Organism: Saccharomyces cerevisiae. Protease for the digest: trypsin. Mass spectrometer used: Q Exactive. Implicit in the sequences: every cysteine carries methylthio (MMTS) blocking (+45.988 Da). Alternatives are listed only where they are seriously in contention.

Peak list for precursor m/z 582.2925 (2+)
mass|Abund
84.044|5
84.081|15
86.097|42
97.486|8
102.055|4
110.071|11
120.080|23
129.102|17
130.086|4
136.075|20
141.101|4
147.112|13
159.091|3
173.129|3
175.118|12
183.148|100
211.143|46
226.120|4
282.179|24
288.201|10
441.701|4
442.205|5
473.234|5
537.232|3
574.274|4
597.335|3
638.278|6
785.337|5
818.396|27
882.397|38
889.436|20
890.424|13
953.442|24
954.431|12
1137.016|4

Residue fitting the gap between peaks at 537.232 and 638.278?
The gap equals 101.046 and corresponds to threonine (T), which has a residue mass of 101.048.

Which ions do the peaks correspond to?
147.112 [y1 +K] | 537.232 [y4 +NM(+15.99)E] | 638.278 [y5 +T] | 785.337 [y6 +F] | 882.397 [y7 +P] | 441.701 [y7²⁺] | 953.442 [y8 +A] | 211.143 [b2 +PI] | 282.179 [b3 +A] | 129.102 [y1-H2O] | 130.086 [y1-NH3] | 473.234 [y4-CH4SO] | 818.396 [y7-CH4SO] | 889.436 [y8-CH4SO] | 183.148 [a2] | 84.044 [imm(E-H2O)] | 84.081 [imm(K-NH3)] | 86.097 [imm(L/I)] | 102.055 [imm(E)] | 120.080 [imm(F)]

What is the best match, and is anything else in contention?
PIAPFTNM(+15.99)EK, confident

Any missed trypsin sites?
Zero missed sites.

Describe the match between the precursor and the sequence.
Theory gives m/z 582.2919; the error is then +1.0 ppm.

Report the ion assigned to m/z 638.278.
m/z 638.278 = y5; the last 5 residues (TNMEK), charge 1+.

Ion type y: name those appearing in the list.
y1, y4, y5, y6, y7 and y8.